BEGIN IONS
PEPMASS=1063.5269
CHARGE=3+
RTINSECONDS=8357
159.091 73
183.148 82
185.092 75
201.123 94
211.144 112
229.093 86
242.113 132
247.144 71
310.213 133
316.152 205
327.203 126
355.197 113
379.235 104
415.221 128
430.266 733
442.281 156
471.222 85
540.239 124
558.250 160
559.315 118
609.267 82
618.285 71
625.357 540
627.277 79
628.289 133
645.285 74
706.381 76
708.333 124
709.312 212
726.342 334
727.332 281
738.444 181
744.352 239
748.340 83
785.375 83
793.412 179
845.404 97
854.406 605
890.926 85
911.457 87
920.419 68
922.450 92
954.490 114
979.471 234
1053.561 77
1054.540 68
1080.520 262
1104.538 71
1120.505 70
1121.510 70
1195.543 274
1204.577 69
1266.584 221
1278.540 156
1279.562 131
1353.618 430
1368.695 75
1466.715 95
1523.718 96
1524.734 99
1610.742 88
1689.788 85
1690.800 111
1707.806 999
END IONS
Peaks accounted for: 1707.806 y17, 430.266 y4, 854.406 y17^2, 625.357 int PIVSID, 1353.618 y13, 726.342 b7-H2O, 727.332 b7-NH3, 1195.543 y11, 1080.520 y10, 744.352 b7, 979.471 y9, 1266.584 y12, 316.152 int SID, 793.412 y7, 558.250 b5, 310.213 int VPI, 242.113 int PSG, 415.221 int VSID, 540.239 b5-H2O, 559.315 y5, 954.490 b9, 355.197 int IPSG, 211.144 int PI, 1690.800 y17-NH3, 1524.734 y15 isotope, 845.404 y17-H2O^2, 1523.718 y15, 1466.715 y14, 201.123 int SI, 922.450 y8, 1610.742 y16, 229.093 int NN, 1689.788 y17-H2O, 471.222 b4, 183.148 int PI-CO, 627.277 b6-H2O, 1053.561 b10, 706.381 y6, 1368.695 b13, 185.092 int PS, 645.285 b6
Best hit: EINNSSVPIVSIDIPSGLSADTGESFEPSVK
P(correct): 90%
PTMs: none
Calculated monoisotopic mass: 3187.5772 Da
Share of listed intensity explained: 78%
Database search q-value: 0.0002
Protein match: Bifunctional NAD(P)H-hydrate repair enzyme Nnr (nnr, O67377)
Taxon: Aquifex aeolicus
Observed mass: 3187.559 Da

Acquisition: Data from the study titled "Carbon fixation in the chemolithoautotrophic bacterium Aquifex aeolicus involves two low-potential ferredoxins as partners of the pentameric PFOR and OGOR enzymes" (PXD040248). Taxon: Aquifex aeolicus. Sample conditions: strain: VF5; material: cells; medium: SME mineral medium with thiosulfate under H2/CO2; time: late exponential phase; extract: total protein extract (5% SDS), S-Trap digestion. enzyme=trypsin. Data were collected with HCD fragmentation on Q Exactive.